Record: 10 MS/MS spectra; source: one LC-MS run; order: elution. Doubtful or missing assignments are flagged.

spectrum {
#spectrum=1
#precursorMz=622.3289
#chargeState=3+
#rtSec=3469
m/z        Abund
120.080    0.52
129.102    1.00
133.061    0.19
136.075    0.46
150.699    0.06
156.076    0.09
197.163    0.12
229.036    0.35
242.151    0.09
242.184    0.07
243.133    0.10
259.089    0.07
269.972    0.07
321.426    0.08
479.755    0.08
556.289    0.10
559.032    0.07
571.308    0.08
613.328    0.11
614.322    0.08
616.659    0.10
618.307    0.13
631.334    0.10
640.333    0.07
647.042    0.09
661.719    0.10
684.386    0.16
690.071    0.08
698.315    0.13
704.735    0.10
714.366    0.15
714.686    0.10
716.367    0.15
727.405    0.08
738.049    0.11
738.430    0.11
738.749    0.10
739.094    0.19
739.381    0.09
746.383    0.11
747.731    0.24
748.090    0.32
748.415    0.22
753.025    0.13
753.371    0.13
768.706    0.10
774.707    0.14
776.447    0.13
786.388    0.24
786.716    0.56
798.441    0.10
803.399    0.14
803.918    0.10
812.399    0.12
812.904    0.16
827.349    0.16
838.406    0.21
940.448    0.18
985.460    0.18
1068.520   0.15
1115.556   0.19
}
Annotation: [(698.315, "y_5"), (827.349, "y_6 +E"), (940.448, "y_7 +I"), (1068.520, "y_8 +Q"), (812.399, "y_13++"), (242.184, "b_2 +KL"), (571.308, "b_5 +EAE"), (684.386, "b_6 +L"), (259.089, "y_2-NH3"), (739.381, "y_12-NH3++"), (803.399, "y_13-H2O++"), (640.333, "b_11-NH3++"), (616.659, "parent-NH3+++"), (812.904, "y_13++ isotope")]
ID: KLEAELLQIEERHQE (very strong, 99%)
Bonds covered: 7 of 14

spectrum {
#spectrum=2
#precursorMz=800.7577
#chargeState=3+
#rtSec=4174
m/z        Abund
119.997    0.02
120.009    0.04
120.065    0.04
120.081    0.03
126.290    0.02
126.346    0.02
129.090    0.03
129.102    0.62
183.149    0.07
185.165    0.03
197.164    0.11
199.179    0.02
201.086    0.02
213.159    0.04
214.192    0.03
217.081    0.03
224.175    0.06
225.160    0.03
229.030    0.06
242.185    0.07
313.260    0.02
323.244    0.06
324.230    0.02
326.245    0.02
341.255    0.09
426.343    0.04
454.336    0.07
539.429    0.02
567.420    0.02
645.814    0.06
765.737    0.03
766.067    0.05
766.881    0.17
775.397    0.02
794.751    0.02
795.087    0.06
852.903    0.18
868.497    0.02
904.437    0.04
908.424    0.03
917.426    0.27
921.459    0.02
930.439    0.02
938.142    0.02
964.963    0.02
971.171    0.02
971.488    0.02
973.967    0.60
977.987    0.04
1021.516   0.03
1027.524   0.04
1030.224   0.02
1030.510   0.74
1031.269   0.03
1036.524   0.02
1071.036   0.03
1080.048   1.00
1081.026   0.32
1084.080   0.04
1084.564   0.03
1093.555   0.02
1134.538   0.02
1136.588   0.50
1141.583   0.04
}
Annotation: [(775.397, "y_7"), (904.437, "y_8 +E"), (1134.538, "y_10 +TE"), (645.814, "y_11++ +R"), (766.881, "y_13++ +LE"), (852.903, "y_15++ +GD"), (917.426, "y_16++ +E"), (973.967, "y_17++ +I"), (1030.510, "y_18++ +I"), (1080.048, "y_19++ +V"), (1136.588, "y_20++ +L"), (242.185, "b_2 +KL"), (341.255, "b_3 +V"), (454.336, "b_4 +I"), (567.420, "b_5 +I"), (217.081, "y_2-H2O"), (908.424, "y_16-H2O++"), (964.963, "y_17-H2O++"), (1021.516, "y_18-H2O++"), (1071.036, "y_19-H2O++"), (224.175, "b_2-H2O"), (225.160, "b_2-NH3"), (323.244, "b_3-H2O"), (324.230, "b_3-NH3"), (214.192, "a_2"), (313.260, "a_3"), (426.343, "a_4"), (539.429, "a_5"), (794.751, "parent-H2O+++"), (795.087, "parent-NH3+++"), (185.165, "internal LV-CO"), (201.086, "internal AE"), (213.159, "internal LV"), (326.245, "internal LVI")]
ID: KLVIIEGDLERTEERAELAES (very strong, 99%)
Bonds covered: 11 of 20

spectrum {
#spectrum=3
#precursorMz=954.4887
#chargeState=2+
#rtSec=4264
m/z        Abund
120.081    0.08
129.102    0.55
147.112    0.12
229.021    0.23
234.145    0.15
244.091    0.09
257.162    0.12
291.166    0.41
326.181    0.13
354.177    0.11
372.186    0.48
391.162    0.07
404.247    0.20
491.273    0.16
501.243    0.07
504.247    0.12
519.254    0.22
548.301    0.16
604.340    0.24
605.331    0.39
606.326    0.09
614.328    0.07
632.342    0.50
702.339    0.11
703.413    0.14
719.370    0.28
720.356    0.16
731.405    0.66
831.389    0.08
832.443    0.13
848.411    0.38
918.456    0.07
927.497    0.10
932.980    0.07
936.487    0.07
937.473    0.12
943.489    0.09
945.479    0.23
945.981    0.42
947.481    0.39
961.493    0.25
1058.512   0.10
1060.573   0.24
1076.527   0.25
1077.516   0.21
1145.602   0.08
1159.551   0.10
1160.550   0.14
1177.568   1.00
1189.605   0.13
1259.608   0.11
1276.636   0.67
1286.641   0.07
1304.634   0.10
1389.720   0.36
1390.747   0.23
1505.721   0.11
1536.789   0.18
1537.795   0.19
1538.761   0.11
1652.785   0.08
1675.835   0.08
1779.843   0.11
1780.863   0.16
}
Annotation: [(147.112, "y_1 +K"), (234.145, "y_2 +S"), (291.166, "y_3 +G"), (404.247, "y_4 +L"), (491.273, "y_5 +S"), (548.301, "y_6 +G"), (605.331, "y_7 +G"), (719.370, "y_8 +N"), (848.411, "y_9 +E"), (947.481, "y_10 +V"), (1076.527, "y_11 +E"), (1177.568, "y_12 +T"), (1276.636, "y_13 +V"), (1389.720, "y_14 +L"), (1536.789, "y_15 +F"), (1779.843, "y_18 +GAD"), (257.162, "b_3 +KGA"), (372.186, "b_4 +D"), (519.254, "b_5 +F"), (632.342, "b_6 +L"), (731.405, "b_7 +V"), (832.443, "b_8 +T"), (961.493, "b_9 +E"), (1060.573, "b_10 +V"), (1189.605, "b_11 +E"), (129.102, "y_1-H2O"), (702.339, "y_8-NH3"), (831.389, "y_9-NH3"), (1058.512, "y_11-H2O"), (1159.551, "y_12-H2O"), (1160.550, "y_12-NH3"), (1259.608, "y_13-NH3"), (354.177, "b_4-H2O"), (501.243, "b_5-H2O"), (614.328, "b_6-H2O"), (943.489, "b_9-H2O"), (1286.641, "b_12-NH3"), (604.340, "a_6"), (703.413, "a_7"), (945.479, "parent-H2O++"), (945.981, "parent-NH3++"), (244.091, "internal EN"), (391.162, "internal GADF"), (120.081, "immonium F"), (1537.795, "y_15 isotope")]
ID: KGADFLVTEVENGGSLGSK (very strong, 99%)
Bonds covered: 17 of 18

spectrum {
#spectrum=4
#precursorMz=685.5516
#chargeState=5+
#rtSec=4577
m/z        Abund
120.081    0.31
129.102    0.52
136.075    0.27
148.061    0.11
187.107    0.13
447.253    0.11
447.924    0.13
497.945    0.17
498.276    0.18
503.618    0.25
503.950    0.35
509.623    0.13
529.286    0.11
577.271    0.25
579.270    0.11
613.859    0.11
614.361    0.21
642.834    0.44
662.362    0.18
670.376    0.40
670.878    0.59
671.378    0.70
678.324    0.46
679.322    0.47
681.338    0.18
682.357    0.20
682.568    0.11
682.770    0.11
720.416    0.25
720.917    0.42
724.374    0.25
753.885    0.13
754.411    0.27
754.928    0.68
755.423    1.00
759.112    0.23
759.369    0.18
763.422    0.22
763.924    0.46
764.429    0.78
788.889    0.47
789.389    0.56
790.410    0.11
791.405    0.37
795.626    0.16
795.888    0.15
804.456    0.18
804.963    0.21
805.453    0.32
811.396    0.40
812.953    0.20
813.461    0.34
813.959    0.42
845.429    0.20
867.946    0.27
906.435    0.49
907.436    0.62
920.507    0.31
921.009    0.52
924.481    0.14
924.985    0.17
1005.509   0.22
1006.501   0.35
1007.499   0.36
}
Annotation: [(753.885, "y_13++"), (811.396, "y_14++ +D"), (867.946, "y_15++ +I"), (924.481, "y_16++ +L"), (642.834, "b_12++"), (788.889, "b_14++ +YE"), (845.429, "b_15++ +L"), (791.405, "y_7-NH3"), (681.338, "y_12-NH3++"), (136.075, "immonium Y"), (789.389, "b_14++ isotope"), (924.985, "y_16++ isotope")]
ID: KGRRAEDGSVIDYELIDQDARDLYDAGVKR (weak, 60%); alternatively something unlisted (weak, 40%)

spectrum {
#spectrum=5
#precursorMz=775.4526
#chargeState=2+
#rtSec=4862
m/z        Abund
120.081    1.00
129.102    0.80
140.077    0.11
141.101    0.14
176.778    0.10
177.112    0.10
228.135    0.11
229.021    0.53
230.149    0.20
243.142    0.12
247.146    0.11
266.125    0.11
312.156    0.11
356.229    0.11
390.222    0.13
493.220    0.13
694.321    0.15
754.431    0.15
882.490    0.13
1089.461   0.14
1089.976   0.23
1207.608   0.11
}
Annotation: [(493.220, "y_4"), (243.142, "b_2 +KN"), (356.229, "b_3 +I"), (312.156, "internal PDV"), (120.081, "immonium F")]
ID: KNILFVITKPDVY (strong, 90%)
Bonds covered: 3 of 12

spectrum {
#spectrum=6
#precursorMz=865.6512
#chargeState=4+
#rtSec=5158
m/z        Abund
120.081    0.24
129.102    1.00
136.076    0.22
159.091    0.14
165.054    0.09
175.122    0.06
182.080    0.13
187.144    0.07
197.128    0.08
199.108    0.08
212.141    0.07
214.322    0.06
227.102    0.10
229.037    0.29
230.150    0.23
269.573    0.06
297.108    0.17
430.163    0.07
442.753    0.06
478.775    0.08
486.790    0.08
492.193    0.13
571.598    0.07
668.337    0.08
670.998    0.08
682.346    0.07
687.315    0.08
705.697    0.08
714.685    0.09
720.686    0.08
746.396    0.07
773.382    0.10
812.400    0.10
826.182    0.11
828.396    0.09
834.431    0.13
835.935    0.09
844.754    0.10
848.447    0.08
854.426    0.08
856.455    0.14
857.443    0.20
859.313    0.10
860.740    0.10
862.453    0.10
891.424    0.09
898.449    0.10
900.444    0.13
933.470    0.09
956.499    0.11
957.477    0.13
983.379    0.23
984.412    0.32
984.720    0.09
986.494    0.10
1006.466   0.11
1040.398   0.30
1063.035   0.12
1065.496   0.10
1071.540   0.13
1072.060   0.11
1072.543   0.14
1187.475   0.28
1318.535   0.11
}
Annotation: [(182.080, "y_1 +Y"), (297.108, "y_2 +D"), (983.379, "y_8"), (492.193, "y_8++"), (1040.398, "y_9 +G"), (1187.475, "y_10 +F"), (230.150, "b_2 +KT"), (834.431, "b_14++"), (1071.540, "b_18++"), (212.141, "b_2-H2O"), (1063.035, "b_18-NH3++"), (120.081, "immonium F"), (136.076, "immonium Y")]
ID: KTPELNLDQFHDKTPYTIMFGPDKC[Carbamidomethyl]GEDY (strong, 90%)
Bonds covered: 8 of 28

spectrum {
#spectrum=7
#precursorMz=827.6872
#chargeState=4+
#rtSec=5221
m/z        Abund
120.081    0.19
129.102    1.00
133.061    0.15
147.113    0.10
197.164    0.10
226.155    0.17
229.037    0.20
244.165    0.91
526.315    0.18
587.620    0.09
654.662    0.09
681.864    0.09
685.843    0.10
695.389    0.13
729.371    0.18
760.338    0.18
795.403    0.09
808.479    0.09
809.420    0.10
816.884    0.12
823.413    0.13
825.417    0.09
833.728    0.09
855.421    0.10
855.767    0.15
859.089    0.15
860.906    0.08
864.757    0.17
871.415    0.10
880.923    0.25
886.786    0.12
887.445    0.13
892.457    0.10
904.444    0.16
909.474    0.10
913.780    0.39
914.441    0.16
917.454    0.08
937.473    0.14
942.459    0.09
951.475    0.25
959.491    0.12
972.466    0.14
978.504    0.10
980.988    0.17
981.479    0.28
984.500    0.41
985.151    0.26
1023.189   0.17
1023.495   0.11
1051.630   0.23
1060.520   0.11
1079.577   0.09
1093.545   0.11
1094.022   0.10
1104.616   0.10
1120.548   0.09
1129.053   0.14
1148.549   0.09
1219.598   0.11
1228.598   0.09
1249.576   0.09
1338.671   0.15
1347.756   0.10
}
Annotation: [(147.113, "y_1 +K"), (244.165, "y_2 +P"), (1051.630, "y_9"), (526.315, "y_9++"), (1347.756, "y_12 +PQA"), (985.151, "y_25+++"), (823.413, "b_13++"), (880.923, "b_14++ +D"), (587.620, "b_14+++"), (937.473, "b_15++ +I"), (980.988, "b_16++ +S"), (1093.545, "b_18++ +PQ"), (729.371, "b_18+++"), (1129.053, "b_19++ +A"), (864.757, "b_22+++ +PTH"), (913.780, "b_23+++ +F"), (951.475, "b_24+++ +L"), (984.500, "b_25+++ +V"), (129.102, "y_1-H2O"), (226.155, "y_2-H2O"), (972.466, "b_16-NH3++"), (1120.548, "b_19-NH3++"), (1219.598, "b_21-NH3++"), (695.389, "internal PTHFLV"), (120.081, "immonium F")]
ID: KIIFEDDRC[Carbamidomethyl]LAFHDISPQAPTHFLVIPK (strong, 90%)
Bonds covered: 13 of 27

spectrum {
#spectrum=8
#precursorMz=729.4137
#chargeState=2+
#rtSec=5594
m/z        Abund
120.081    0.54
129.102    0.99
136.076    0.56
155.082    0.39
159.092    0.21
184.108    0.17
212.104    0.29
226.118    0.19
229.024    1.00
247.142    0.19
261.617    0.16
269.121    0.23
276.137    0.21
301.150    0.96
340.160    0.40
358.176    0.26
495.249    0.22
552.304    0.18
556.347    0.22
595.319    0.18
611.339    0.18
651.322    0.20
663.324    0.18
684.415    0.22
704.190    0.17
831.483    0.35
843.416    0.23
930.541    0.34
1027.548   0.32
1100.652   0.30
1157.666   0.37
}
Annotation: [(301.150, "y_4"), (358.176, "y_5 +G"), (276.137, "b_2 +M[Oxidation]K"), (684.415, "b_6"), (831.483, "b_7 +F"), (930.541, "b_8 +V"), (1100.652, "b_10 +LG"), (1157.666, "b_11 +G"), (212.104, "internal GGP"), (226.118, "internal PGA"), (269.121, "internal GGPG"), (556.347, "internal PLVVF"), (120.081, "immonium F")]
ID: M[Oxidation]KPLVVFVLGGPGAG (strong, 90%)
Bonds covered: 6 of 14

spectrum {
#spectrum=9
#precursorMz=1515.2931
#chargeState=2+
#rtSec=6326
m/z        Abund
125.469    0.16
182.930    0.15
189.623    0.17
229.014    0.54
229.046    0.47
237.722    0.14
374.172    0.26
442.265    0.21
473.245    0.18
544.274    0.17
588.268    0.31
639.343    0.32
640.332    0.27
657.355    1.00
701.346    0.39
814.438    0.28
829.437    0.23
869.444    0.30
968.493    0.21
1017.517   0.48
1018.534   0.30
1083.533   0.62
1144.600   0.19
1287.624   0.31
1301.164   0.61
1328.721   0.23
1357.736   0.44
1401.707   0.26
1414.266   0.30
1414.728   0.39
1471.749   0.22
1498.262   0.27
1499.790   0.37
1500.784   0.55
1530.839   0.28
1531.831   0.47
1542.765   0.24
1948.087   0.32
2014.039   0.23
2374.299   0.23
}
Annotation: [(1017.517, "y_9"), (1530.839, "y_15"), (442.265, "b_4"), (657.355, "b_6 +SQ"), (869.444, "b_8 +PD"), (968.493, "b_9 +V"), (1083.533, "b_10 +D"), (1287.624, "b_12 +GF"), (1499.790, "b_14 +LV"), (1328.721, "y_12-NH3"), (639.343, "b_6-H2O"), (640.332, "b_6-NH3"), (374.172, "internal PEF"), (588.268, "internal PEFVD"), (701.346, "internal PEFVDI"), (1500.784, "b_14 isotope"), (1531.831, "y_15 isotope")]
ID: KELASQPDVDGFLVGGASLKPEFVDIINA (strong, 90%)
Bonds covered: 8 of 28

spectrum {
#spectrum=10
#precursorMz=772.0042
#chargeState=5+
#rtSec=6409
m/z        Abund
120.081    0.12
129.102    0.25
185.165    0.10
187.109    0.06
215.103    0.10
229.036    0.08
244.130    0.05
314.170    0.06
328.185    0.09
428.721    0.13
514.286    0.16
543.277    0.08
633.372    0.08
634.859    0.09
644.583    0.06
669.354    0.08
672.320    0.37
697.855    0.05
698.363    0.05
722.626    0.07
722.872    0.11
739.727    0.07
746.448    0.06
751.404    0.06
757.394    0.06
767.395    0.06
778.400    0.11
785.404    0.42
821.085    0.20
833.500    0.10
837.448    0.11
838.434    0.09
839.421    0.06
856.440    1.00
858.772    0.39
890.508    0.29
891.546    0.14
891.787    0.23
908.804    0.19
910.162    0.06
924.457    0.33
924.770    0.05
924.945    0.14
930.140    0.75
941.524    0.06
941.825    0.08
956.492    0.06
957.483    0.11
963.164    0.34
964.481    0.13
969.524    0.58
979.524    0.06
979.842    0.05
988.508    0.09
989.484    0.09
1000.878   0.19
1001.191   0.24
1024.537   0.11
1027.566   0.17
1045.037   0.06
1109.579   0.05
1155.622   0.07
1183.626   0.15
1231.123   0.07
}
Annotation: [(633.372, "y_5"), (746.448, "y_6 +L"), (833.500, "y_7 +S"), (890.508, "y_8 +G"), (1027.566, "y_9 +H"), (514.286, "y_9++"), (1155.622, "y_10 +Q"), (634.859, "y_11++ +L"), (924.457, "y_16++"), (988.508, "y_17++ +K"), (1045.037, "y_18++ +L"), (739.727, "y_19+++ +K"), (1231.123, "y_21++ +ED"), (821.085, "y_21+++"), (858.772, "y_22+++ +I"), (891.787, "y_23+++ +V"), (930.140, "y_24+++ +D"), (963.164, "y_25+++ +V"), (1024.537, "y_27+++ +AL"), (244.130, "b_2 +KD"), (543.277, "b_5 +LAD"), (672.320, "b_6 +E"), (785.404, "b_7 +L"), (856.440, "b_8 +A"), (428.721, "b_8++"), (969.524, "b_9 +L"), (1183.626, "b_11 +VD"), (989.484, "b_26+++"), (956.492, "y_17-CH4SO++"), (767.395, "b_7-H2O"), (838.434, "b_8-H2O"), (839.421, "b_8-NH3"), (941.524, "a_9"), (187.109, "internal VD-CO"), (215.103, "internal VD"), (314.170, "internal ELA"), (328.185, "internal LVD"), (120.081, "immonium F")]
ID: KDLADELALVDVIEDKLKGEM[Oxidation]MDLQHGSLFLRTP (weak, 50%); alternatively KDLADELALVDVIEDKLKGEMM[Oxidation]DLQHGSLFLRTP (weak, 45%)
These differ only in where the modification sits.

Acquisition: Sample origin: Homo sapiens. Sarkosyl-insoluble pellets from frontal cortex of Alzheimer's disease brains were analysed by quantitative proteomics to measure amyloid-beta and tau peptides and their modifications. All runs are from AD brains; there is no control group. Experimental condition: material: frontal cortex; clinical group: Alzheimer's disease. Proteins were digested with Lys-N. Spectra were acquired by HCD fragmentation; the instrument was Orbitrap Eclipse.